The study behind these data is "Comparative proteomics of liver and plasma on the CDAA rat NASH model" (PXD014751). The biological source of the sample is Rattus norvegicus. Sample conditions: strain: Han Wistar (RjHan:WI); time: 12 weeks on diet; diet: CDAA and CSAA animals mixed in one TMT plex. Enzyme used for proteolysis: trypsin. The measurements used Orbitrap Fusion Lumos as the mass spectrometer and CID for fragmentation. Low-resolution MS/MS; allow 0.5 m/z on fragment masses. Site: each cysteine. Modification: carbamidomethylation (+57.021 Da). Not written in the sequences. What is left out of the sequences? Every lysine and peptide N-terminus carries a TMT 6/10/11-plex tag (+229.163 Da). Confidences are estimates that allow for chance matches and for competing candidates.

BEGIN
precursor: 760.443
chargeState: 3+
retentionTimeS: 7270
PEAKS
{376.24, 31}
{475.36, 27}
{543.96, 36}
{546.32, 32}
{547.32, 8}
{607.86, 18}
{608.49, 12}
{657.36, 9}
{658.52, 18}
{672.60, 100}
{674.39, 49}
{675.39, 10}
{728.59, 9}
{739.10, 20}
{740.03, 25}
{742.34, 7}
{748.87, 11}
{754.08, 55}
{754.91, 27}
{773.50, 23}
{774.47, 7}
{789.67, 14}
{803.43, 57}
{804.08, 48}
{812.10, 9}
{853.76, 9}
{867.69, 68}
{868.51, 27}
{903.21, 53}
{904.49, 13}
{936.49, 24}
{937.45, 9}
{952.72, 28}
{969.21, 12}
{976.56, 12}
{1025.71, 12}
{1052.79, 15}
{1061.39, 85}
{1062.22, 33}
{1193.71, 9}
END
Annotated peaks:
  672.60 b7 2+
  867.69 b10 2+
  803.43 b9 2+
  754.08 b8 2+
  903.21 b11 2+
  674.39 y4
  543.96 b5 2+
  546.32 y3
  376.24 y1
  952.72 b12 2+
  475.36 y2
  936.49 y6
  773.50 y5
  607.86 b6 2+
  904.49 y11 2+
  969.21 y12 2+
  675.39 y4 M+1
  1193.71 y8
  657.36 y4-NH3
  937.45 y6 M+1
  547.32 y3 M+1
  774.47 y5 M+1
Plausible peptides:
#1 IEKQEQEYVQAVK (0.99)
Modifications: only the fixed ones
Theoretical neutral mass: 2278.3141 Da
Intensity explained: 63%
Bond coverage: 10 of 12
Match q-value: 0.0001
Precursor neutral mass: 2278.307 Da
Specificity: one end was not made by the enzyme
Residues whose order the peaks leave open: K3-E5